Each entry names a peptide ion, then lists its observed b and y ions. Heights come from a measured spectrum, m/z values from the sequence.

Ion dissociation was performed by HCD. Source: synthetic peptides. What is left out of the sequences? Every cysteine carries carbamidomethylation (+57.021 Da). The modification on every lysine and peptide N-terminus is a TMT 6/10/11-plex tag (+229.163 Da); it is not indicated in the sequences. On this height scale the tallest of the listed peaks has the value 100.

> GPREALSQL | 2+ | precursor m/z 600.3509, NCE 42
132.102/44 <y1>
260.160/16 <y2>
287.192/53 <b1>
335.198/72 <b4++>
347.193/12 <y3>
370.716/70 <b5++>
384.244/5 <b2>
427.258/53 <b6++>
470.774/100 <b7++>
534.804/77 <b8++>
540.346/9 <b3>
669.388/19 <b4>
740.425/30 <b5>
816.457/2 <y7>
853.509/30 <b6>
913.510/30 <y8>
940.541/33 <b7>
1068.600/7 <b8>

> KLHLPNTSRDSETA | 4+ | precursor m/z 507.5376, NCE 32
191.103/13 <y2>
279.862/4 <b3+++>
294.218/2 <b1++>
317.557/2 <b4+++>
350.760/8 <b2++>
387.922/4 <b6+++>
419.289/100 <b3++>
475.831/68 <b4++>
502.649/2 <b9+++>
539.244/5 <y10++>
540.991/4 <b10+++>
570.002/7 <b11+++>
581.379/4 <b6++>
613.016/77 <b12+++>
646.698/15 <b13+++>
765.337/3 <y7>
837.571/1 <b3>
866.385/4 <y8>
980.428/4 <y9>
1077.481/3 <y10>

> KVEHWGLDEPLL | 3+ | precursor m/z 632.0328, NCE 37
132.102/9 <y1>
245.186/10 <y2>
294.218/4 <b1++>
342.239/14 <y3>
343.752/2 <b2++>
408.273/26 <b3++>
476.803/100 <b4++>
569.842/24 <b5++>
587.428/7 <b1>
598.353/80 <b6++>
654.895/25 <b7++>
686.497/3 <b2>
712.409/95 <b8++>
776.930/36 <b9++>
815.539/10 <b3>
825.456/3 <b10++>
952.598/7 <b4>

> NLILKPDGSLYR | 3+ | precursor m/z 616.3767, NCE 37
175.119/50 <y1>
344.213/31 <b1>
457.297/31 <b2>
520.865/56 <b5++>
570.381/31 <b3>
582.832/12 <y8++>
595.320/100 <y5>
626.905/56 <b7++>
639.374/12 <y9++>
655.416/6 <b8++>
683.465/25 <b4>
695.916/12 <y10++>
698.932/38 <b9++>
752.458/12 <y11++>
755.474/19 <b10++>
807.400/44 <y7>
837.006/19 <b11++>
1277.741/6 <y9>

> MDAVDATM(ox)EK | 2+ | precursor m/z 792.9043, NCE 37
361.211/25 <b1>
376.276/48 <y1>
476.238/100 <b2>
505.318/22 <y2>
547.275/48 <b3>
646.343/43 <b4>
652.354/2 <y3>
753.401/3 <y4>
824.439/8 <y5>
832.407/26 <b6>
933.455/19 <b7>
939.465/5 <y6>
1038.534/1 <y7>
1109.571/3 <y8>
1209.533/3 <b9>
1224.598/2 <y9>

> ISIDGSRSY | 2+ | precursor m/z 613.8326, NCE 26
182.081/5 <y1>
269.113/8 <y2>
343.254/15 <b1>
430.286/6 <b2>
479.780/31 <b7++>
523.296/12 <b8++>
543.370/5 <b3>
569.268/100 <y5>
658.397/93 <b4>
684.295/4 <y6>
715.419/3 <b5>
797.379/4 <y7>
802.451/4 <b6>
884.411/34 <y8>

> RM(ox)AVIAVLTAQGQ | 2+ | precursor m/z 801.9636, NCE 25
147.076/13 <y1>
204.098/11 <y2>
332.156/20 <y3>
403.194/12 <y4>
444.270/5 <b6++>
493.805/16 <b7++>
504.241/11 <y5>
550.347/27 <b8++>
600.870/32 <b9++>
617.325/14 <y6>
636.389/29 <b10++>
700.418/100 <b11++>
703.412/5 <b4>
716.394/5 <y7>
728.929/65 <b12++>
787.431/5 <y8>
816.496/11 <b5>
986.602/17 <b7>
1099.686/21 <b8>
1200.734/10 <b9>
1271.771/15 <b10>
1399.829/4 <b11>
1456.851/4 <b12>

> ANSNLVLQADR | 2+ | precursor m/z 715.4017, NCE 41
175.119/100 <y1>
290.146/6 <y2>
301.207/25 <b1>
351.201/2 <y6++>
361.183/10 <y3>
415.250/20 <b2>
489.242/8 <y4>
502.282/15 <b3>
602.326/13 <y5>
616.325/89 <b4>
729.409/73 <b5>
814.478/7 <y7>
828.478/40 <b6>
928.521/6 <y8>
941.562/11 <b7>
1015.553/9 <y9>
1069.620/3 <b8>
1129.596/12 <y10>

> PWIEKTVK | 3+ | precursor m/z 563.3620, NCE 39
327.223/5 <b1>
376.276/100 <y1>
467.328/57 <y4++>
475.344/35 <y2>
513.302/47 <b2>
531.850/47 <y5++>
556.847/29 <b5++>
576.392/50 <y3>
588.392/70 <y6++>
607.371/29 <b6++>
626.386/26 <b3>
656.905/25 <b7++>
681.431/42 <y7++>
755.429/28 <b4>
933.650/9 <y4>
1062.692/10 <y5>
1361.856/4 <y7>

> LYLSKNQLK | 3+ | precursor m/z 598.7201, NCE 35
343.254/100 <b1>
376.276/82 <y1>
489.360/36 <y2>
506.318/50 <b2>
532.349/23 <b5++>
544.863/18 <y5++>
588.379/59 <y6++>
589.371/27 <b6++>
617.418/18 <y3>
619.402/27 <b3>
644.921/41 <y7++>
653.400/41 <b7++>
706.434/9 <b4>
709.942/18 <b8++>
726.453/77 <y8++>
731.461/23 <y4>

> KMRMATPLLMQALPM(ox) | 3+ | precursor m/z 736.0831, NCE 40
166.053/30 <y1>
263.106/100 <y2>
376.190/2 <y3>
503.309/1 <b4++>
538.827/2 <b5++>
587.428/2 <b1>
589.351/8 <b6++>
637.878/5 <b7++>
694.420/58 <b8++>
750.962/60 <b9++>
816.482/24 <b10++>
880.511/21 <b11++>
916.030/3 <b12++>
1387.832/1 <b8>